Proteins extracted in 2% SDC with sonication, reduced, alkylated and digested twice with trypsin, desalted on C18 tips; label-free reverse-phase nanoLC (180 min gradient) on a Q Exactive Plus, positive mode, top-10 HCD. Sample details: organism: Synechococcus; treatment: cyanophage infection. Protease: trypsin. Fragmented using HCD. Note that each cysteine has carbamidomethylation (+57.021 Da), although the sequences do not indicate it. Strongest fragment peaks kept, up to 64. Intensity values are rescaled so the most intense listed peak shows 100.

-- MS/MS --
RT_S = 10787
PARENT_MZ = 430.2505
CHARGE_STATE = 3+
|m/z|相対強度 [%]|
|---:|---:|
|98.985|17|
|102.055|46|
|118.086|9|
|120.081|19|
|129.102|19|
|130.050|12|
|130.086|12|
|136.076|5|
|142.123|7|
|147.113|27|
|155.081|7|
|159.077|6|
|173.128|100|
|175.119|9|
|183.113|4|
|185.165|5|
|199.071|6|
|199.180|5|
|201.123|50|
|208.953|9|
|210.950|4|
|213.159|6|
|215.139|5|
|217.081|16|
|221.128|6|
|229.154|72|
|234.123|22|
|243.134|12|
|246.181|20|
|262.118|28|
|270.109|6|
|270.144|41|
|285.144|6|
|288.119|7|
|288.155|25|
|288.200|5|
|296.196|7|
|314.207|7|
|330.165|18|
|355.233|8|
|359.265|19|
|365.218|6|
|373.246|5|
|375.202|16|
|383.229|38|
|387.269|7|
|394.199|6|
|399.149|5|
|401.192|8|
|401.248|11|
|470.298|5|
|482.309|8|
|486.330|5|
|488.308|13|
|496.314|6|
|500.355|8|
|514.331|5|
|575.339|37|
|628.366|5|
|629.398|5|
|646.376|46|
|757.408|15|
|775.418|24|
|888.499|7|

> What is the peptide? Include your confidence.
SLSLLEASELVK
Probability: 99%
Also possible: nothing close

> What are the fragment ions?
147.113 → y1
246.181 → y2
359.265 → y3
488.308 → y4
575.339 → y5
646.376 → y6
775.418 → y7
888.499 → y8
201.123 → b2
288.155 → b3
129.102 → y1-18
130.086 → y1-17
229.154 → y2-17
470.298 → y4-18
628.366 → y6-18
757.408 → y7-18
183.113 → b2-18
270.144 → b3-18
383.229 → b4-18
496.314 → b5-18
173.128 → a2
159.077 → internal AS
185.165 → internal LV-28
199.071 → internal SE-18
213.159 → internal LV
215.139 → internal LE-28
217.081 → internal SE
243.134 → internal LE
270.109 → internal EAS-18
288.119 → internal EAS
296.196 → internal LSL-18
314.207 → internal LSL
330.165 → internal SEL
102.055 → Imm-E

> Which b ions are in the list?
b2 and b3.

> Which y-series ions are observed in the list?
y1, y2, y3, y4, y5, y6, y7 and y8.

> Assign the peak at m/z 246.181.
The annotation at m/z 246.181 is y2, which stands for the last 2 residues (VK), charge 1+.